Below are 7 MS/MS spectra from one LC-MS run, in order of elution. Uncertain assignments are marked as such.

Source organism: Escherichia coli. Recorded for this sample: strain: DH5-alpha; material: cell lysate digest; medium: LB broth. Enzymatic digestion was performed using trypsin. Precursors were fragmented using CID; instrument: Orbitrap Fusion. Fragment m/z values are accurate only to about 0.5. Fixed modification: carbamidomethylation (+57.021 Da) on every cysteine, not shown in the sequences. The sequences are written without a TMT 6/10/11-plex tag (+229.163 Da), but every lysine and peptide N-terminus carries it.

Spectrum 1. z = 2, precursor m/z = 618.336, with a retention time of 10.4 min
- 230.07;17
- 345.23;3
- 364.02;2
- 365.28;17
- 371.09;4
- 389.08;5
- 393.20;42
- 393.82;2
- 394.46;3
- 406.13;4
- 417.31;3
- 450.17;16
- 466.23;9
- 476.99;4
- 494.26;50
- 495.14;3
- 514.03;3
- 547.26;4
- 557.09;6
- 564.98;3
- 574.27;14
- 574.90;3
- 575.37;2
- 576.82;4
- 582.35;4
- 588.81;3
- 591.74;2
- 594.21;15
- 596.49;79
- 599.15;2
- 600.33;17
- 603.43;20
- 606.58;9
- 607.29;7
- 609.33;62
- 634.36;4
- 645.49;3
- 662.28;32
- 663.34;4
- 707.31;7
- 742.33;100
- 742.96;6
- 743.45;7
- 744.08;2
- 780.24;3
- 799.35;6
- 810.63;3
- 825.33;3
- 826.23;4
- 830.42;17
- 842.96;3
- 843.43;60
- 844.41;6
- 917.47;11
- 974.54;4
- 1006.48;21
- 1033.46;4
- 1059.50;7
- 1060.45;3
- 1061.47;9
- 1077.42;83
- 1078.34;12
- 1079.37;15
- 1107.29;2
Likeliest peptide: YTPAPASGSR - near certain, 99%
Peak annotations: y5-H2O^2+ 230.07, a1 365.28, y4-NH3 389.08, b1 393.20, y4 406.13, a2 466.23, b2 494.26, b2 isotope 495.14, y6 574.27, parent-H2O^2+ 609.33, a4 634.36, b4 662.28, b4 isotope 663.34, y8 742.33, y9-H2O 825.33, b6 830.42, y9 843.43, y9 isotope 844.41, b7 917.47, b8 974.54, b9 1061.47

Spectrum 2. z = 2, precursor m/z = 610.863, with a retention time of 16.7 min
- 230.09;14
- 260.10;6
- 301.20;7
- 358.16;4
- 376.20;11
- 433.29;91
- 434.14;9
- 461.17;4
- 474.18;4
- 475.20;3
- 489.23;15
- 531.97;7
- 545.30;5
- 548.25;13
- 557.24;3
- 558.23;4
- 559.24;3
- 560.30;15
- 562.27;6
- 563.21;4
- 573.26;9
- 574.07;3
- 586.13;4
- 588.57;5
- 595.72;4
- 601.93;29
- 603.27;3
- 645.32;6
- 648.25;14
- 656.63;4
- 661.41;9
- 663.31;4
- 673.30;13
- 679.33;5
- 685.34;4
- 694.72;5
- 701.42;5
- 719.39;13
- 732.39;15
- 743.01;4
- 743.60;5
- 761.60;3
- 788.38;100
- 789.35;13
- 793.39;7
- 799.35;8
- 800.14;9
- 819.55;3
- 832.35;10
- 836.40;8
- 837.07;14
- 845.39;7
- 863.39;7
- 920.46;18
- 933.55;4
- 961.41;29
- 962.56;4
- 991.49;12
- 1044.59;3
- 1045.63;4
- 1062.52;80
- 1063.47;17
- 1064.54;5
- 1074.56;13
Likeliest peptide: AGMAIDGK - near certain, 99%
Peptide ends: one end was not made by the enzyme
Peak annotations: b1 301.20, b2 358.16, y1 376.20, y2 433.29, y2 isotope 434.14, b3 489.23, y3 548.25, b4 560.30, parent-H2O^2+ 601.93, a5 645.32, y4 661.41, b5 673.30, y5 732.39, b6 788.38, b6 isotope 789.35, y6 863.39, y7 920.46

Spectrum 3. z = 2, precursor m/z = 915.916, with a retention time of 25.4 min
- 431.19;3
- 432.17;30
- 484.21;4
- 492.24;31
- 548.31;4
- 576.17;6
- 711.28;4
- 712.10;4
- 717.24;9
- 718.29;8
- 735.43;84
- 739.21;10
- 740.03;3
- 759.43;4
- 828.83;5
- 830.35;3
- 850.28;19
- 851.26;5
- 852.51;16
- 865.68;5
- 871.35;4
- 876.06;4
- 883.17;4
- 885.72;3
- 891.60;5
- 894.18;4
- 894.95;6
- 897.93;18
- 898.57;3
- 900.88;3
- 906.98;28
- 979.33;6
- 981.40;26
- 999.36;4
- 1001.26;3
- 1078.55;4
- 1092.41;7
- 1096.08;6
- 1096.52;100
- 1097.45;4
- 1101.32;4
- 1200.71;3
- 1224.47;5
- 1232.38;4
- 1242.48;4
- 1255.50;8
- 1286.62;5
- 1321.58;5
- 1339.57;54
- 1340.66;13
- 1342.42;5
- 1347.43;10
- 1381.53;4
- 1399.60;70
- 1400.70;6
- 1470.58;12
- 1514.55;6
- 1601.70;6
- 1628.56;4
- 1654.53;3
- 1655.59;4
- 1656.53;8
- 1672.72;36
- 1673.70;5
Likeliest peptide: SDGSYLEDQDMWR - near certain, 99%
Peptide ends: one end was not made by the enzyme
Peak annotations: b2 432.17, y3 492.24, a4 548.31, b4 576.17, a5 711.28, y5-H2O 717.24, y5 735.43, b5 739.21, b5 isotope 740.03, y6 850.28, y6 isotope 851.26, b6 852.51, parent-H2O^2+ 906.98, y7 979.33, b7 981.40, b8-H2O 1078.55, y8 1092.41, b8 1096.52, b8 isotope 1097.45, b9 1224.47, y9 1255.50, b10-H2O 1321.58, b10 1339.57, b10 isotope 1340.66, y10 1342.42, y11-H2O 1381.53, y11 1399.60, y11 isotope 1400.70, b11 1470.58, y12 1514.55, b12 1656.53

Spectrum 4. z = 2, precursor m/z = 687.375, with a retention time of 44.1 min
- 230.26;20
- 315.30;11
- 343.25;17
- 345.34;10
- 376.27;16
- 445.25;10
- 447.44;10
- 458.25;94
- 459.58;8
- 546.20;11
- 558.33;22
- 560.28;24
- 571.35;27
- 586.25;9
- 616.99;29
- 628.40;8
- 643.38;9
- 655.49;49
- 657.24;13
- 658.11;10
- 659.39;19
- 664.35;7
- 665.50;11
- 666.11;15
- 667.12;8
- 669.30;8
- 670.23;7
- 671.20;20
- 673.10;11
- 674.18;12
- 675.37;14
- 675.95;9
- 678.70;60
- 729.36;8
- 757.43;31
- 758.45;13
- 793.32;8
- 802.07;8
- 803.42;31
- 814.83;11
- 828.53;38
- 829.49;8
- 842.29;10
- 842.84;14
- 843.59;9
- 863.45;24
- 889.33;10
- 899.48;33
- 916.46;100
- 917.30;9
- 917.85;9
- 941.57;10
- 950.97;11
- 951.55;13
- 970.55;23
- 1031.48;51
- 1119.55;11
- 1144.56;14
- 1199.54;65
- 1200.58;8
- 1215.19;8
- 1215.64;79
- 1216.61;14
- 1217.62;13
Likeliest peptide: IDIWAAANDR - near certain, 99%
Peptide ends: one end was not made by the enzyme
Peak annotations: a1 315.30, b1 343.25, b2 458.25, y5 546.20, b3 571.35, parent-H2O^2+ 678.70, a4 729.36, b4 757.43, b4 isotope 758.45, y7 803.42, b5 828.53, b5 isotope 829.49, b6 899.48, y8 916.46, y8 isotope 917.30, b7 970.55, y9 1031.48, b9 1199.54, b9 isotope 1200.58

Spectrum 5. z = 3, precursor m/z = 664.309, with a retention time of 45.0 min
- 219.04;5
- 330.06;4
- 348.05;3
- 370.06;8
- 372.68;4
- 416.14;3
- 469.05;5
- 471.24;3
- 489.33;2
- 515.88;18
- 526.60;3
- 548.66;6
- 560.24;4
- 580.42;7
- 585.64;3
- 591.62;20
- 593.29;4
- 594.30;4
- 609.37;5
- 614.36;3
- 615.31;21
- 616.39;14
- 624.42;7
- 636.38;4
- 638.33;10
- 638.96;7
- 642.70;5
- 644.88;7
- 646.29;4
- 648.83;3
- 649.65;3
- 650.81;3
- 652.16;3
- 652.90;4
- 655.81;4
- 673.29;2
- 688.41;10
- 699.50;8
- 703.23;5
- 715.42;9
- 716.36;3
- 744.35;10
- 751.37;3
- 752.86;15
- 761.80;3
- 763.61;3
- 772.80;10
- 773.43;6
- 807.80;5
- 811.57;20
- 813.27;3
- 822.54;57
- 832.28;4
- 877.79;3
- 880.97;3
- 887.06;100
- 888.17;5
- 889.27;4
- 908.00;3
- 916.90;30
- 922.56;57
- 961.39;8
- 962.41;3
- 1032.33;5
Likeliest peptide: SQDLASQAEESFVEAE and a sodium ion in place of a proton (+21.982 Da), position not fixed by the fragments - toss-up, 40% or another sequence or form - toss-up, 60%
Peak annotations: y2 219.04, y3 370.06, y4 469.05, b8^2+ 515.88, b3 560.24, b4 673.29, b11^2+ 688.41, y6 703.23, b5 744.35, b12-H2O^2+ 752.86, b12^2+ 761.80, b13^2+ 811.57, y7 832.28, b14^2+ 887.06, b15^2+ 922.56, y8 961.39, y8 isotope 962.41, y9 1032.33

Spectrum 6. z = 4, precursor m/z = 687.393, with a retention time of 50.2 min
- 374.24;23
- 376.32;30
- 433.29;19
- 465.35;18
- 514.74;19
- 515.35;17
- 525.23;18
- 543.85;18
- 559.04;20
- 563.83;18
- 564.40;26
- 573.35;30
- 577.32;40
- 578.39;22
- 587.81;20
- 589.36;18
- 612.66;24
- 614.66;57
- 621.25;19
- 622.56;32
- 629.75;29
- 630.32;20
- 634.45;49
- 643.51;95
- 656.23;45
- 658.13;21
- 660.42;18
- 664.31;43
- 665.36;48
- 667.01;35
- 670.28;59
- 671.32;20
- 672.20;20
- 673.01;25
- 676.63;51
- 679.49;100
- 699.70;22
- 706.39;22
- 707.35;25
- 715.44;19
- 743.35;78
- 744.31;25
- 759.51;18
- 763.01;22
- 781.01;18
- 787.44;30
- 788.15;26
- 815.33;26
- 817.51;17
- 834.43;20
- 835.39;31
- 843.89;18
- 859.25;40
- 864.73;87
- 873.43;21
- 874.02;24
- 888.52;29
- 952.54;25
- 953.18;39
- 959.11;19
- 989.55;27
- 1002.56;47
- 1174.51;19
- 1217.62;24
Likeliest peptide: KEASAGN(deam)FADLLAHSDGLIK as its M+1 isotope - long shot, 25% or KEASAGNFADLLAHSDGLIK as its M+2 isotope - long shot, 20% or DIGLDGVDLYALNVLSNTPLGK as its M+1 isotope - long shot, 5% or another sequence or form - toss-up, 50%
Peak annotations (best match): y1 376.32, y13^3+ 543.85, y11^2+ 706.39, a3 759.51, b3 787.44, y13^2+ 815.33, b6 1002.56

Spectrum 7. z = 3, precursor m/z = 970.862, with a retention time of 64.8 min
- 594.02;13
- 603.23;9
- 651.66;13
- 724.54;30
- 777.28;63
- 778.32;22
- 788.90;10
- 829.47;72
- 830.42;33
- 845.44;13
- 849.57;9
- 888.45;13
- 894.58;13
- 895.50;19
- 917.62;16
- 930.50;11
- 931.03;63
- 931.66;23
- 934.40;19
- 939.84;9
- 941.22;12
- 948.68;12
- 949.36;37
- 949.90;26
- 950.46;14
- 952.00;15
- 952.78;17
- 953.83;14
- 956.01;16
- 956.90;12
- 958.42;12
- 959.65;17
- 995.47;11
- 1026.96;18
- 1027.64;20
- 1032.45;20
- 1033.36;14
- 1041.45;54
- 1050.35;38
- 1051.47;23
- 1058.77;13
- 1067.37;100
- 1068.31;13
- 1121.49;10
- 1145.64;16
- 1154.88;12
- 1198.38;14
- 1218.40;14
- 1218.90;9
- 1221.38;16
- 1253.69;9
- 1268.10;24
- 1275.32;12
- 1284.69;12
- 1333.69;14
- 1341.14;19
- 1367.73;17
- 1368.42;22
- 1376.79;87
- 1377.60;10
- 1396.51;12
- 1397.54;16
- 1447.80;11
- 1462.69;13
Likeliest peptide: NNGFDGTDAVLEFNKPEQVK as its M+1 isotope - likely, 70% or NN(deam)GFDGTDAVLEFNKPEQVK - long shot, 15% or NNGFDGTDAVLEFN(deam)KPEQVK - long shot, 5%
Peak annotations (best match): y6^2+ 594.02, y3 603.23, y8^2+ 724.54, b5 777.28, b5 isotope 778.32, y5 829.47, y5 isotope 830.42, y10^2+ 845.44, y12^2+ 931.03, b15^2+ 1041.45, b8 1050.35, b8 isotope 1051.47, y15^2+ 1067.37, b9 1121.49, y17^2+ 1198.38, b11 1333.69, y8 1447.80, b12 1462.69